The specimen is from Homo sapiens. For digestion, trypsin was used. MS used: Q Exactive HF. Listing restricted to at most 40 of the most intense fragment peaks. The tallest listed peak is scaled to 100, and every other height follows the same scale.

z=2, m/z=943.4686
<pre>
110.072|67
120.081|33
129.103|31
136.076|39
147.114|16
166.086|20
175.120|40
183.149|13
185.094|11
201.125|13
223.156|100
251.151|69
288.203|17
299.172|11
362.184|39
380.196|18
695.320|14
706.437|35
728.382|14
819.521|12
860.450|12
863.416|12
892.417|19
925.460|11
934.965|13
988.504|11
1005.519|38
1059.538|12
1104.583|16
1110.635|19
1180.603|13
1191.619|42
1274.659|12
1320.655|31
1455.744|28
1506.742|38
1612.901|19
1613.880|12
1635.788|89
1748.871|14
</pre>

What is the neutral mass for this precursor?
1884.923 Da = 2 × (m/z − 1.00728).

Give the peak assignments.
175.120: y1+ +R, 288.203: y2+ +L, 1005.519: y9+, 1104.583: y10+ +V, 1191.619: y11+ +S, 1320.655: y12+ +E, 1506.742: y13+ +W, 1635.788: y14+ +E, 1748.871: y15+ +I, 251.151: b2+ +HI, 380.196: b3+ +E, 695.320: b5+ +WE, 988.504: y9-NH3+, 362.184: b3-H2O+, 863.416: b7-H2O+, 223.156: a2+, 934.965: precursor-NH3++, 110.072: immonium H

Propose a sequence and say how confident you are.
HIEWESVLTNTAGC(+57.02)LR
Probability correct: 99%

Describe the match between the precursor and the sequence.
The calculated m/z equals 943.4649; accordingly, the error equals +3.9 ppm.

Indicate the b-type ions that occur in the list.
b2, b3 and b5.

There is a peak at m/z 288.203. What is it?
m/z 288.203 corresponds to y2+, i.e. the last 2 residues (LR), charge 1+.